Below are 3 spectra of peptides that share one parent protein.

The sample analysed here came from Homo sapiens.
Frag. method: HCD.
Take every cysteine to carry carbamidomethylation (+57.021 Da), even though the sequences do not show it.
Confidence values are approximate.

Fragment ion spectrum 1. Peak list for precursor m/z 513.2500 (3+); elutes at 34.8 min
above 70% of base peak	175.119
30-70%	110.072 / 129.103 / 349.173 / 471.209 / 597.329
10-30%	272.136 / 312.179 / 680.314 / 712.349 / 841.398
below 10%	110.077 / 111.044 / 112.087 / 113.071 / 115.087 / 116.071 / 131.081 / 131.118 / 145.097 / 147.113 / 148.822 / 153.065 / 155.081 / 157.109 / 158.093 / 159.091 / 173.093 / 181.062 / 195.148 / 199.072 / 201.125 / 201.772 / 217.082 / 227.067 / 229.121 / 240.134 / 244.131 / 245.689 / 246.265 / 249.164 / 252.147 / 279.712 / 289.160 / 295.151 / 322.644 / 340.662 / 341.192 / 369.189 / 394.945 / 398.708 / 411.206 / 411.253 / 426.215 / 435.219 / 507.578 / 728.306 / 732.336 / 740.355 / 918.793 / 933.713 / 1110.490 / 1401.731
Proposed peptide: RDRPGDEDWVHR
ID confidence: 0.99
Interpreted peaks: 175.119 = y1; 597.329 = y4; 471.209 = b8++; 110.072 = H immonium; 349.173 = b6++; 312.179 = y2; 841.398 = y6; 680.314 = b6-NH3; 272.136 = b2; 712.349 = y5; 159.091 = W immonium; 158.093 = y1-NH3; 1110.490 = y9; 295.151 = y2-NH3; 369.189 = internal DRP; 155.081 = internal PG; 157.109 = y1-H2O; 340.662 = b6-NH3++; 112.087 = R-NH3 immonium

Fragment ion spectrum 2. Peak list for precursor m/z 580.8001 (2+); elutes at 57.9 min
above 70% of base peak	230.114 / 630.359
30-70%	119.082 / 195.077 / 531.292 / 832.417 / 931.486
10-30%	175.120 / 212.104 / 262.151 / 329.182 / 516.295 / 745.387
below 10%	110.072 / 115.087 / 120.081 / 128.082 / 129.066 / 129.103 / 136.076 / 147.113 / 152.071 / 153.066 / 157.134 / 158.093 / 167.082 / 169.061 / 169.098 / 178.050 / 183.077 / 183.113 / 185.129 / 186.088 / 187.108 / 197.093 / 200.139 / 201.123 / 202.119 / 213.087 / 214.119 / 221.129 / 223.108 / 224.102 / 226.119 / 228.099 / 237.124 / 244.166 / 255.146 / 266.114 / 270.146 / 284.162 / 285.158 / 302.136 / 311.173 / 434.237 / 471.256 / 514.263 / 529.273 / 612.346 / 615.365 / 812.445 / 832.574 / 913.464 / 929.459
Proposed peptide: TQVSDVPATSR
ID confidence: 0.99
Interpreted peaks: 230.114 = b2; 630.359 = y6; 531.292 = y5; 931.486 = y9; 832.417 = y8; 745.387 = y7; 212.104 = b2-H2O; 175.120 = y1; 329.182 = b3; 262.151 = y2; 514.263 = y5-NH3; 302.136 = internal VSD; 169.098 = internal PA; 213.087 = b2-NH3; 612.346 = y6-H2O; 202.119 = a2; 311.173 = b3-H2O; 187.108 = internal VS; 270.146 = internal PAT; 434.237 = y4; 158.093 = y1-NH3

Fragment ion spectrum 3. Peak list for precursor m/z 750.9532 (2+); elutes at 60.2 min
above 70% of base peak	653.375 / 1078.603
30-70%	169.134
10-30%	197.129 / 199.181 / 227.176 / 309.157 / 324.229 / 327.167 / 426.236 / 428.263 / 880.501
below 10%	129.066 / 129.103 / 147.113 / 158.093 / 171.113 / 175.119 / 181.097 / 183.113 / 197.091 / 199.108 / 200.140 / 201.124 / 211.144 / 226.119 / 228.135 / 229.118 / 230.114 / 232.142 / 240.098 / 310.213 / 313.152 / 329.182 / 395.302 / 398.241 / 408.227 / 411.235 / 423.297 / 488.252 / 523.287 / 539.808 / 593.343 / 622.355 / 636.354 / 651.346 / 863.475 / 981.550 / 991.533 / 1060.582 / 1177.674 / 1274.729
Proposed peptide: LLPVPTQVPQPVGR
ID confidence: 0.99
Interpreted peaks: 653.375 = y6; 1078.603 = y10; 169.134 = internal PV-CO; 327.167 = internal PTQ; 197.129 = internal PV; 426.236 = internal VPTQ; 227.176 = b2; 309.157 = internal PTQ-H2O; 199.181 = a2; 324.229 = b3; 880.501 = y8; 428.263 = y4; 1274.729 = y12; 981.550 = y9; 199.108 = internal PT; 863.475 = y8-NH3; 539.808 = y10++; 232.142 = y2; 310.213 = internal LPV; 181.097 = internal PT-H2O; 226.119 = internal PQ; 171.113 = internal PT-CO; 622.355 = internal PVPTQV; 1177.674 = y11; 175.119 = y1; 395.302 = a4; 228.135 = internal QV; 200.140 = internal QV-CO; 423.297 = b4; 523.287 = internal PVPTQ; 211.144 = internal LP; 230.114 = internal TQ; 651.346 = internal PTQVPQ; 411.235 = y4-NH3; 636.354 = y6-NH3; 158.093 = y1-NH3; 329.182 = internal TQV

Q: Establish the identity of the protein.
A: Coiled-coil domain-containing protein 22 (CCDC22, O60826).

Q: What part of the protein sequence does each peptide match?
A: LLPVPTQVPQPVGR (189-202), RDRPGDEDWVHR (220-231), TQVSDVPATSR (310-320).

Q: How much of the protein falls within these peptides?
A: The peptides include 37 of the 627 residues of the protein (6%).